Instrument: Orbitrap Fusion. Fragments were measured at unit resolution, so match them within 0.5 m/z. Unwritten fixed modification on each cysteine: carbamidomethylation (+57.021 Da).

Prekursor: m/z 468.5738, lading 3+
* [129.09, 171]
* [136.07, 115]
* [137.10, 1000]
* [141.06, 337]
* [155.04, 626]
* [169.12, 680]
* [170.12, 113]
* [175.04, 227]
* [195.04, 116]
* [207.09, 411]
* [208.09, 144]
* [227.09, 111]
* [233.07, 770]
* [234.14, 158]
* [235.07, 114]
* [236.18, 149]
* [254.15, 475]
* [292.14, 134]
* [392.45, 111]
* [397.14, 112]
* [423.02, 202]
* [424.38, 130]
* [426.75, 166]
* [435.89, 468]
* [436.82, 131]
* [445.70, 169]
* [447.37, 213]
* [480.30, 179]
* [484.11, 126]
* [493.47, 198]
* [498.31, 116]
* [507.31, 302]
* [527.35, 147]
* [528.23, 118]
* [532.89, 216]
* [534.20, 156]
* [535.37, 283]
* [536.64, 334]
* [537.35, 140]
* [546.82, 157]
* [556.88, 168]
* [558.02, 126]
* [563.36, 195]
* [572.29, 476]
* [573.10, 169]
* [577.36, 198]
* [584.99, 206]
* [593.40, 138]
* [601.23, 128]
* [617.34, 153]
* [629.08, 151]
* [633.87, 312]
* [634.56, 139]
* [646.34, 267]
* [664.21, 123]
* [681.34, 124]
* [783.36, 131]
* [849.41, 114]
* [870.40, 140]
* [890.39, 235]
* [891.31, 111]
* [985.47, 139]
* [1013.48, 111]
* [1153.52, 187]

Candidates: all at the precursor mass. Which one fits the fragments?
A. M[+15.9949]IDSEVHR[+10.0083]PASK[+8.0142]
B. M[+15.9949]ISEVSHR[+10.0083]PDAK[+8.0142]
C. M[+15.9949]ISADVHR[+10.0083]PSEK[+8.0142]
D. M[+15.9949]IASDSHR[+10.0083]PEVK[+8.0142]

M[+15.9949]IASDSHR[+10.0083]PEVK[+8.0142] (D).

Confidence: firm
Fragment assignments: 137.10 [y1-H2O+], 155.04 [y1+], 233.07 [a2+], 236.18 [y2-H2O+], 254.15 [y2+], 392.45 [y6++], 435.89 [y7++], 480.30 [y4+], 493.47 [y8++], 534.20 [b5+], 536.64 [y9++], 572.29 [y10++], 629.08 [y11++], 646.34 [y5+], 783.36 [y6+], 870.40 [y7+], 985.47 [y8+]